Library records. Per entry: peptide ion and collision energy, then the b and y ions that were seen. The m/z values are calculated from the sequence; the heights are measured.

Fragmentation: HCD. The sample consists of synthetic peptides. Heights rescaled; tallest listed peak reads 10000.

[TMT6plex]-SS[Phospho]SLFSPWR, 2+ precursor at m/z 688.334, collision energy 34
175.119  10000 y1; 317.202  3899 b1; 361.198  400 y2; 458.251  5400 y3; 484.201  2000 b2; 545.283  4800 y4;
571.233  500 b3; 684.317  2200 b4; 692.352  3601 y5; 805.436  1500 y6; 831.385  1899 b5; 892.468  6099 y7;
918.417  500 b6; 1201.549  600 b8

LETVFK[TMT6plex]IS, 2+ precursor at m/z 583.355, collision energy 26
243.134  3401 b2; 344.182  2500 b3; 443.250  800 b4; 474.292  2200 b6++; 530.834  800 b7++; 576.392  3601 y3;
723.460  10000 y4; 822.529  2700 y5; 923.576  5498 y6; 947.576  1000 b6

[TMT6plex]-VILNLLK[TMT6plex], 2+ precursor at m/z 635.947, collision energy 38
329.239  10000 b1; 376.276  6201 y1; 442.323  6699 b2; 489.360  3999 y2; 555.407  3401 b3; 602.444  2400 y3;
669.450  4500 b4; 716.487  4199 y4; 782.534  3301 b5; 829.571  3999 y5; 895.618  1600 b6; 942.655  4299 y6

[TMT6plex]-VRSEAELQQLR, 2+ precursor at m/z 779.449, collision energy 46
175.119  10000 y1; 288.203  1400 y2; 329.239  2500 b1; 386.729  600 b5++; 416.262  800 y3; 451.251  5601 b6++;
485.340  1000 b2; 507.793  1600 b7++; 571.822  2700 b8++; 615.333  300 y10++; 635.851  400 b9++; 657.404  2900 y5;
692.393  200 b10++; 701.414  1899 b4; 772.451  1100 b5; 786.447  500 y6; 857.484  2900 y7; 901.494  5898 b6;
1014.578  2000 b7; 1073.559  1899 y9; 1142.637  1700 b8; 1270.695  400 b9

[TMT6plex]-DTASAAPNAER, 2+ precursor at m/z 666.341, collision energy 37
175.119  5298 y1; 304.162  400 y2; 329.169  400 y6++; 345.197  3999 b1; 375.199  1100 y3; 446.245  1000 b2;
517.282  1300 b3; 586.294  2400 y5; 604.314  2600 b4; 657.331  5000 y6; 675.351  6401 b5; 728.369  1400 y7;
746.388  10000 b6; 815.401  2000 y8; 886.438  2000 y9; 957.484  1400 b8; 987.485  6699 y10; 1028.521  1000 b9;
1157.564  2000 b10

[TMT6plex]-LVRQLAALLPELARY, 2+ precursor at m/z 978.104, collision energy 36
338.182  1700 y2; 343.254  6001 b1; 409.219  1400 y3; 442.323  3401 b2; 491.324  3101 b7++; 522.303  9800 y4;
523.306  1100 y9++; 547.866  7798 b8++; 598.424  3601 b3; 604.408  10000 b9++; 652.934  900 b10++; 717.456  8901 b11++;
726.482  900 b4; 748.399  4299 y6; 757.446  1200 y13++; 773.998  3799 b12++; 806.980  800 y14++; 809.516  3601 b13++;
839.566  800 b5; 861.483  1899 y7; 887.567  7100 b14++; 910.604  1100 b6; 974.567  1100 y8; 981.641  2000 b7;
1045.604  1700 y9; 1094.725  2800 b8; 1116.641  2400 y10; 1207.809  7300 b9; 1229.725  1899 y11; 1357.784  3101 y12;
1433.904  2700 b11; 1546.988  700 b12

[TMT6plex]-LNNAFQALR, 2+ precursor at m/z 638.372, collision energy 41
175.119  10000 y1; 288.203  900 y2; 343.254  2700 b1; 359.240  900 y3; 457.297  2800 b2; 487.299  700 y4;
571.340  7100 b3; 634.367  800 y5; 642.377  9702 b4; 705.404  1200 y6; 789.446  5098 b5; 819.447  1000 y7;
917.504  3201 b6; 933.490  2900 y8; 988.541  1500 b7

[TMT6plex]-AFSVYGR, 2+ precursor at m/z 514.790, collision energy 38
175.119  7900 y1; 232.140  1300 y2; 301.207  4500 b1; 395.204  1200 y3; 448.276  2800 b2; 494.272  1100 y4;
535.308  10000 b3; 581.304  2200 y5; 634.376  8501 b4; 728.373  2800 y6; 797.440  2200 b5; 854.461  2000 b6